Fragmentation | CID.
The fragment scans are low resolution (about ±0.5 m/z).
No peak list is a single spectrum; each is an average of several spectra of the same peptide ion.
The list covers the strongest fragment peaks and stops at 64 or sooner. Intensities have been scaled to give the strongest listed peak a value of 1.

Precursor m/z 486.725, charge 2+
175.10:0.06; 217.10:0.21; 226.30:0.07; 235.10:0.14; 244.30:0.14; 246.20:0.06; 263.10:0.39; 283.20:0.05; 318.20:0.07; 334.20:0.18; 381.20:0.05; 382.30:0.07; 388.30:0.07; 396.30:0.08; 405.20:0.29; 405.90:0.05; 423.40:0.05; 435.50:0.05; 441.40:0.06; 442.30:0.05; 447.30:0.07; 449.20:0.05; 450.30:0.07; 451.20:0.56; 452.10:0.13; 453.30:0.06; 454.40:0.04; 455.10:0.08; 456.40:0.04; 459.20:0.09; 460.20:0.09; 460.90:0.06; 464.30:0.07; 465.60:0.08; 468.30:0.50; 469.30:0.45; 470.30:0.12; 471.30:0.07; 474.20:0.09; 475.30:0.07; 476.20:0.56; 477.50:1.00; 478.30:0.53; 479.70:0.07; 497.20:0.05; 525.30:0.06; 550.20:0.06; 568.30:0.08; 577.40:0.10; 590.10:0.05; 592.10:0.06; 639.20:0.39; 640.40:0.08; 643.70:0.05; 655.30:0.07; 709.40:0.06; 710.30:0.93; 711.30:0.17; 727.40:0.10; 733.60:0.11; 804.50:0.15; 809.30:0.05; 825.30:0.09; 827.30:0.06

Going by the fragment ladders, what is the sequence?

The precursor appears at m/z 486.725 with charge 2+; its neutral mass is 971.435 Da.

y series, read from the C-terminus, beginning at water plus a proton (19.018):
y(n) 318.20: +299.18 = a mass that would fit L/I + W
y(n) 405.20: +87.00 = S
y(n) 476.20: +71.00 = A
y(n) 639.20: +163.00 = Y
y(n) 710.30: +71.10 = A
y(n) 825.30: +115.00 = D
The gap from the last y ion to the whole peptide (MH+) is 147.14, which corresponds to F

Reading the b ions from the N-terminus, with a proton (1.007) as the start:
b2 263.10: +262.09 = a mass that would fit D + F, or D + M(+15.99), or M + M, or V + Y
b3 334.20: +71.10 = A
b4 497.20: +163.00 = Y
b5 568.30: +71.10 = A
b6 655.30: +87.00 = S
MH+ less water exceeds the last b ion by 299.13, corresponding to a mass that would fit L/I + W

The steps fix FDAYAS[299.18 Da], where a mass stands for residues that they leave open.

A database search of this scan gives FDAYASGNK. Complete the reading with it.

299.18 = GNK (calculated 299.159)
Calculated mass 971.435 Da; observed 971.435 Da.

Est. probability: 99%
Fragment ions: a2 at 235.10 | b2 at 263.10 | y3 at 318.20 | b3 at 334.20 | y4 at 405.20 | y5-NH3 at 459.20 | y5 at 476.20 | prec-H2O++ at 477.50 | b4 at 497.20 | b5-H2O at 550.20 | b5 at 568.30 | y6 at 639.20 | b6 at 655.30 | y7 at 710.30 | y7 isotope at 711.30 | b8-NH3 at 809.30 | y8 at 825.30